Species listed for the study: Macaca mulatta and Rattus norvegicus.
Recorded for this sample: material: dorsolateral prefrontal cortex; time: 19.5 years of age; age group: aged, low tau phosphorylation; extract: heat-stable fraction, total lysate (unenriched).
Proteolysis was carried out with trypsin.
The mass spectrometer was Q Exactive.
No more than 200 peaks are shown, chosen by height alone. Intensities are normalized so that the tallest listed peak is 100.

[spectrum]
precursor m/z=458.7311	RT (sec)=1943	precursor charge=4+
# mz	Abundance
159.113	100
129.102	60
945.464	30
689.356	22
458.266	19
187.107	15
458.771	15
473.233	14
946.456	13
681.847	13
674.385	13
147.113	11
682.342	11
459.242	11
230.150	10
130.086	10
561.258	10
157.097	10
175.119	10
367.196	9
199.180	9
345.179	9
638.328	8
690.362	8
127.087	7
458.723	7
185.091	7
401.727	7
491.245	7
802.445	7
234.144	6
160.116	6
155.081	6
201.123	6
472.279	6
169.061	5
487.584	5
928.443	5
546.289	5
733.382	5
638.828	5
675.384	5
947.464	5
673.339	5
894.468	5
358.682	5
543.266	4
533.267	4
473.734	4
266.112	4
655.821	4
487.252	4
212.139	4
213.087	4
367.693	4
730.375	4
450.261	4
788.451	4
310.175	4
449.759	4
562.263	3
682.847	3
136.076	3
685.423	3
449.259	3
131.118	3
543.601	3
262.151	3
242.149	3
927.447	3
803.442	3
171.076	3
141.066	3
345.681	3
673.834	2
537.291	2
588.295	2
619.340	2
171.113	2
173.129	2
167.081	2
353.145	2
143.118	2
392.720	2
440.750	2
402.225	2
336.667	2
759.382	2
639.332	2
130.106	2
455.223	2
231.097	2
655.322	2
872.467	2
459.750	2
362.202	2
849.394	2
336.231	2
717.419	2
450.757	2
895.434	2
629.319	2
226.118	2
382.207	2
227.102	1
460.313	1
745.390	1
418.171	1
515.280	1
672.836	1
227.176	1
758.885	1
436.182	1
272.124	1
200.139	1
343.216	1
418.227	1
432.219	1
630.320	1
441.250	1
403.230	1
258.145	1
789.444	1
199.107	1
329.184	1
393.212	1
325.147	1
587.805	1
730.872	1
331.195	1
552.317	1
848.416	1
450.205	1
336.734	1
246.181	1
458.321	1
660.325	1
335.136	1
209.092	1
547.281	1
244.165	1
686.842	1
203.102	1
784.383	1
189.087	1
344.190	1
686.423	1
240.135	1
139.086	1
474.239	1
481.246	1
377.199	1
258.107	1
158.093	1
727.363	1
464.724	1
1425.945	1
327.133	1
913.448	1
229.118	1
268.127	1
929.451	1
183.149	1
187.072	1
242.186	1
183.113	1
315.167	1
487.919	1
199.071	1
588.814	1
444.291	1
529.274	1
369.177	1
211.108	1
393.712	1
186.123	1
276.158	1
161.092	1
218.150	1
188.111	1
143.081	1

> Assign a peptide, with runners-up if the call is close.
#1 SVEGPSTTKPDNKEQSK, 99%

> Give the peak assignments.
m/z 127.09: int(GP-CO)
m/z 129.10: y1-H2O
m/z 130.09: y1-NH3
m/z 130.11: y1-H2O 13C
m/z 147.11: y1
m/z 155.08: int(GP)
m/z 157.10: int(PS-CO)
m/z 159.11: a2
m/z 160.12: a2 13C
m/z 161.09: int(ST-CO)
m/z 167.08: int(PS-H2O)
m/z 169.06: int(EG-H2O)
m/z 171.08: int(ST-H2O)
m/z 185.09: int(PS)
m/z 187.07: int(EG)
m/z 187.11: b2
m/z 188.11: b2 13C
m/z 189.09: int(ST)
m/z 201.12: int(VE-CO)
m/z 203.10: int(TT)
m/z 211.11: int(VE-H2O)
m/z 212.14: int(TK-H2O)
m/z 213.09: int(PD)
m/z 229.12: int(VE)
m/z 230.15: int(TK)
m/z 234.14: y2
m/z 240.14: int(KE-H2O)
m/z 258.11: int(EQ)
m/z 258.15: int(KE)
m/z 310.18: y5(2+)
m/z 331.20: int(TTK)
m/z 344.19: y3-H2O
m/z 345.18: y3-NH3
m/z 358.68: y6-NH3(2+)
m/z 362.20: y3
m/z 367.20: y6(2+)
m/z 418.23: int(STTK)
m/z 455.22: int(KPDN)
m/z 464.72: y8-NH3(2+)
m/z 473.23: y8(2+)
m/z 473.73: y8(2+) 13C
m/z 474.24: y8(2+) 13C2
m/z 487.25: y13(3+)
m/z 487.58: y13(3+) 13C
m/z 487.92: y13(3+) 13C2
m/z 491.25: y4
m/z 515.28: int(PSTTK)
m/z 537.29: y9(2+)
m/z 587.81: y10(2+)
m/z 619.34: y5
m/z 629.32: y11-H2O(2+)
m/z 638.33: y11(2+)
m/z 638.83: y11(2+) 13C
m/z 639.33: y11(2+) 13C2
m/z 672.84: y12-H2O(2+)
m/z 673.34: y12-NH3(2+)
m/z 681.85: y12(2+)
m/z 730.38: y13(2+)
m/z 730.87: y13(2+) 13C
m/z 733.38: y6
m/z 758.89: y14(2+)
m/z 759.38: y14(2+) 13C
m/z 848.42: y7
m/z 927.45: y8-H2O
m/z 928.44: y8-NH3
m/z 929.45: y8-NH3 13C
m/z 945.46: y8